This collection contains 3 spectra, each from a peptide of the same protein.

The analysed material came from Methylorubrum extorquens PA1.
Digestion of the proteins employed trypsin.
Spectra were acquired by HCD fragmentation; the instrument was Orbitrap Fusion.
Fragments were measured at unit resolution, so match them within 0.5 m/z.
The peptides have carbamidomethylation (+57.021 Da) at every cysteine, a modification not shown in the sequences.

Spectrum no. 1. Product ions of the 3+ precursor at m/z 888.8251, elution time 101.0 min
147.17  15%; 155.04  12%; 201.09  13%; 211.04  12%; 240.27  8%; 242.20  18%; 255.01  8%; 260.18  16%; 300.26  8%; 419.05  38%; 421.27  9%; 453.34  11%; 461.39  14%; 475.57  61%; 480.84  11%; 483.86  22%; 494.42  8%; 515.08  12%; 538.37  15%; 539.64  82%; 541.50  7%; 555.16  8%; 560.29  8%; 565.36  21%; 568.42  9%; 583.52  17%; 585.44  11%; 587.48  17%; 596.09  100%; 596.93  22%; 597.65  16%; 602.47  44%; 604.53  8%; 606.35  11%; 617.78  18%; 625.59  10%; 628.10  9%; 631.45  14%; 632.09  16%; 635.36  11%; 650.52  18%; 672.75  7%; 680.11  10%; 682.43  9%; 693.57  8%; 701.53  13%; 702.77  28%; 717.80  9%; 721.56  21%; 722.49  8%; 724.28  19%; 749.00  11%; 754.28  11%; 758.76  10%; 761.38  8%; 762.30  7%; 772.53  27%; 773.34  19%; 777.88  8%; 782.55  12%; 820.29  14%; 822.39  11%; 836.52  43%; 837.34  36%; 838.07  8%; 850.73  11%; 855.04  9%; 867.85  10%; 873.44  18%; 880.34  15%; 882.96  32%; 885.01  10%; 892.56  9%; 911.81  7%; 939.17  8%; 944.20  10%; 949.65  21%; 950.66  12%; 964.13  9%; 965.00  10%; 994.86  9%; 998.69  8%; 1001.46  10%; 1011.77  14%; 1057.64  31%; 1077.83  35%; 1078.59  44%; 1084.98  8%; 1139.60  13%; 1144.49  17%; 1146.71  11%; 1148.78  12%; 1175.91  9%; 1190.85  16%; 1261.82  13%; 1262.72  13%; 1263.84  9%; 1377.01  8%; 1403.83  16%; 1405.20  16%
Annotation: 147.17 (y(1)), 260.18 (y(2)), 419.05 (b(8)^2), 475.57 (b(9)^2), 539.64 (b(10)^2), 585.44 (y(5)-NH3), 596.09 (b(11)^2), 602.47 (y(5)), 631.45 (b(12)^2), 650.52 (b(6)), 680.11 (b(13)-H2O^2), 701.53 (y(6)), 702.77 (y(14)^2), 717.80 (b(14)^2), 721.56 (b(7)), 722.49 (b(7) 13C), 761.38 (b(15)^2), 772.53 (y(7)), 836.52 (b(8)), 882.96 (p-H2O^3), 949.65 (b(9)), 950.66 (b(9) 13C), 1057.64 (y(10)), 1077.83 (b(10)), 1146.71 (b(23)^2), 1190.85 (b(11)), 1261.82 (b(12)), 1262.72 (b(12) 13C), 1377.01 (b(13)), 1403.83 (y(14))
Suggested sequence: RPGLILADIQLADGSSGLDAVNDLLK
Confidence in the match: very high, 99%

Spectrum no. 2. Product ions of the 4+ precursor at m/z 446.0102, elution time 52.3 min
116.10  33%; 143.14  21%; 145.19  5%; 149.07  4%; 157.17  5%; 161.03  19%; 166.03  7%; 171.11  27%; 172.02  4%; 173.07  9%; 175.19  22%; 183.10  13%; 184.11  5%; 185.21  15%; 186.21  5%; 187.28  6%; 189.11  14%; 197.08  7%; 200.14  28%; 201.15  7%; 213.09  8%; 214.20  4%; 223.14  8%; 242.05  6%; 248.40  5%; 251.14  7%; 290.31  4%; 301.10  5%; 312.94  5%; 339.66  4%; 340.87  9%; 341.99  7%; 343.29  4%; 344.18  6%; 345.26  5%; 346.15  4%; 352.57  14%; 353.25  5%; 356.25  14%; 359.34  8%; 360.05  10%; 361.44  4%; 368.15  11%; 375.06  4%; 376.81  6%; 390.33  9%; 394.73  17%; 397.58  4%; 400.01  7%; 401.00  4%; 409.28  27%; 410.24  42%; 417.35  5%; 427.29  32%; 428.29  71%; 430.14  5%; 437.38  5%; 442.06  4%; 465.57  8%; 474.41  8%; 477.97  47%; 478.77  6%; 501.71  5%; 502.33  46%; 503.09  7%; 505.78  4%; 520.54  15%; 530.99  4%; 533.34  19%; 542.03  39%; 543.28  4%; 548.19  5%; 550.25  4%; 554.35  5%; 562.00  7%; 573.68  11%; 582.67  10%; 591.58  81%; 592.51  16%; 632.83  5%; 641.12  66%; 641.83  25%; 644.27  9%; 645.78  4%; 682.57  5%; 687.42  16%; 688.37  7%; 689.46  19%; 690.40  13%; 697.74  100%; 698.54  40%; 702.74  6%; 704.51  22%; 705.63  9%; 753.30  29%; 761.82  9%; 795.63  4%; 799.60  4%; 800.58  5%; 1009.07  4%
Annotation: 161.03 (a(2)), 171.11 (b(2)-H2O), 175.19 (y(1)), 189.11 (b(2)), 394.73 (y(9)^3), 409.28 (y(6)^2), 477.97 (y(7)^2), 542.03 (y(8)^2), 591.58 (y(9)^2), 641.12 (y(10)^2), 687.42 (y(5)-NH3), 688.37 (y(5)-NH3 13C), 697.74 (y(11)^2), 704.51 (y(5)), 705.63 (y(5) 13C), 761.82 (y(12)^2)
Suggested sequence: STAQLVVQHLPYLRR
Confidence in the match: very high, 99%

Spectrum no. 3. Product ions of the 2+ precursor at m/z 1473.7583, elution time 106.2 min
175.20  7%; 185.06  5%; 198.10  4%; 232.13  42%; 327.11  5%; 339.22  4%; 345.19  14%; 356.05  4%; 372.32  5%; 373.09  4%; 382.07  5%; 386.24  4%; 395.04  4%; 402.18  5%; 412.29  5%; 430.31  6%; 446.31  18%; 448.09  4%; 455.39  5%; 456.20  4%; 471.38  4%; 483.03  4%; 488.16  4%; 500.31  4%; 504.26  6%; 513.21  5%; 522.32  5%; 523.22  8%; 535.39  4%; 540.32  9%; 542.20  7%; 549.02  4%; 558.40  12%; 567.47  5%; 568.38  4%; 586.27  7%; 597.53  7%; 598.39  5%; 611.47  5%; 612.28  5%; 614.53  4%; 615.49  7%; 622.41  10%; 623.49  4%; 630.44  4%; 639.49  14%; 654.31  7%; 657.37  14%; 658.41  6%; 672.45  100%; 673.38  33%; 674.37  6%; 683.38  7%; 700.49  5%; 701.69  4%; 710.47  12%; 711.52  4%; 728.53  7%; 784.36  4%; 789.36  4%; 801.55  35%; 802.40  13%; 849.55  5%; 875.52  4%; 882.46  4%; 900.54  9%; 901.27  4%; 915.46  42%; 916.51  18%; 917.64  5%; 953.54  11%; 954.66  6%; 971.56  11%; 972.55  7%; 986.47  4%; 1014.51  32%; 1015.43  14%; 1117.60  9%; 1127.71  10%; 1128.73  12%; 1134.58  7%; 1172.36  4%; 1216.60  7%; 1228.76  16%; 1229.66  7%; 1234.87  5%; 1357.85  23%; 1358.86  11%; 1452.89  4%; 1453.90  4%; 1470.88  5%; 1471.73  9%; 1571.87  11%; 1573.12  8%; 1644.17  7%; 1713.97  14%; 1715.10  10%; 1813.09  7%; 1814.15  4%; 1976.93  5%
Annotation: 175.20 (y(1)), 185.06 (b(2)), 232.13 (y(2)), 345.19 (y(3)), 412.29 (b(5)-H2O), 430.31 (b(5)), 446.31 (y(4)), 540.32 (b(6)-H2O), 558.40 (b(6)), 639.49 (b(7)-H2O), 657.37 (b(7)), 658.41 (b(7) 13C), 672.45 (y(6)), 673.38 (y(6) 13C), 700.49 (a(8)), 710.47 (b(8)-H2O), 728.53 (b(8)), 784.36 (y(7)-NH3), 801.55 (y(7)), 802.40 (y(7) 13C), 882.46 (b(10)-H2O), 900.54 (b(10)), 915.46 (y(8)), 916.51 (y(8) 13C), 953.54 (b(11)-H2O), 971.56 (b(11)), 972.55 (b(11) 13C), 1014.51 (y(9)), 1015.43 (y(9) 13C), 1117.60 (b(12)-NH3), 1127.71 (y(10)), 1134.58 (b(12)), 1216.60 (b(13)-NH3), 1228.76 (y(11)), 1229.66 (y(11) 13C), 1357.85 (y(12)), 1358.86 (y(12) 13C), 1452.89 (y(13)-H2O), 1453.90 (y(13)-NH3), 1470.88 (y(13)), 1571.87 (y(14)), 1713.97 (y(16)), 1715.10 (y(16) 13C), 1813.09 (y(17)), 1814.15 (y(17) 13C)
Suggested sequence: ALTGSQVAGDAYVAATLETLVNEPETLGR
Confidence in the match: very high, 99%

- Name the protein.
  Regulatory protein PhyR (phyR, A0A1S1P885).

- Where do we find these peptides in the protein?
  STAQLVVQHLPYLRR (2-16), ALTGSQVAGDAYVAATLETLVNEPETLGR (20-48), RPGLILADIQLADGSSGLDAVNDLLK (183-208).

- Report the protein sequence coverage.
  Covered: 70 of 267 residues = 26%.